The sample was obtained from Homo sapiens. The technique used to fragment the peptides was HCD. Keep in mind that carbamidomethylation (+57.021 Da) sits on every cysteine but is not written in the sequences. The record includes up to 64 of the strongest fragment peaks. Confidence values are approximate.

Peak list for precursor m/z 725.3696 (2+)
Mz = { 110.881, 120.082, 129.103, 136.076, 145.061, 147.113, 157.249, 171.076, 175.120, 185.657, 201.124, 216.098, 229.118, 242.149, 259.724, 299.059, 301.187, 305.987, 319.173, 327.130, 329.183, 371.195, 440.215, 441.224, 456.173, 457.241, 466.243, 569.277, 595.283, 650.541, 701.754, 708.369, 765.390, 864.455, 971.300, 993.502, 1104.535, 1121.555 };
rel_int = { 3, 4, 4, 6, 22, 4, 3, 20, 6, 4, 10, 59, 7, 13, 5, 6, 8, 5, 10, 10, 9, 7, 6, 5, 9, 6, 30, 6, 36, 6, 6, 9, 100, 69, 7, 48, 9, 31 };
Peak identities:
ion	m/z
immonium F	120.082
b2	145.061
y1	175.120
int. EV-CO	201.124
b3	216.098
int. EV	229.118
int. LQ	242.149
a4	301.187
y3	319.173
b4	329.183
int. LQE	371.195
b5-NH3	440.215
b5	457.241
y4	466.243
y5	595.283
y6	708.369
y7	765.390
y8	864.455
y9	993.502
y10-NH3	1104.535
y10	1121.555
Hits:
  SGALQEVGIEFSGR, 0.99
Modified residues: none
Elemental formula: C62H100N18O22
Precursor mass error: -0.9 ppm
Source protein: ERI1 exoribonuclease 2 (ERI2, A8K979)
Order not shown by the fragments: S1-G2, S12-G13